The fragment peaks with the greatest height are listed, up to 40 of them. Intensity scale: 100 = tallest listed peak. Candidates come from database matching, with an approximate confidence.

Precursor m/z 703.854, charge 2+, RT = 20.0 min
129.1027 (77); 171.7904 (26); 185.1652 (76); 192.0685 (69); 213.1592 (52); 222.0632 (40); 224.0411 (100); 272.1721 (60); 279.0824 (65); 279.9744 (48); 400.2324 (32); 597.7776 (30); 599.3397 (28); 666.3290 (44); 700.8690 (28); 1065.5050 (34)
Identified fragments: 272.1721: y2; 400.2324: y3; 666.3290: y5; 1065.5050: y9; 597.7776: y10²⁺; 213.1592: b2; 185.1652: a2
Interpretation: VLEENGVEHQPR
Est. probability: 90%
PTMs: none
Chemical formula: C59H95N19O21
Theoretical neutral mass: 1405.6950 Da
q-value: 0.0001
Observed mass: 1405.693 Da
Order not fixed by the main ion series: V1-L2, E4-V7, E8-H9, P11-R12

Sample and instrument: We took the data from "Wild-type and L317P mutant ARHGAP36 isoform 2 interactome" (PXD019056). The sample was sourced from Mus musculus. The sample: strain: NIH-3T3; material: fibroblast cells; treatment: retroviral transduction of ARHGAP36-LAP; time: 24 hours after transduction; medium: DMEM with 10% calf serum; extract: LAP tandem affinity purification (anti-GFP and S-protein beads), on-bead digest. Proteolytic enzyme: trypsin.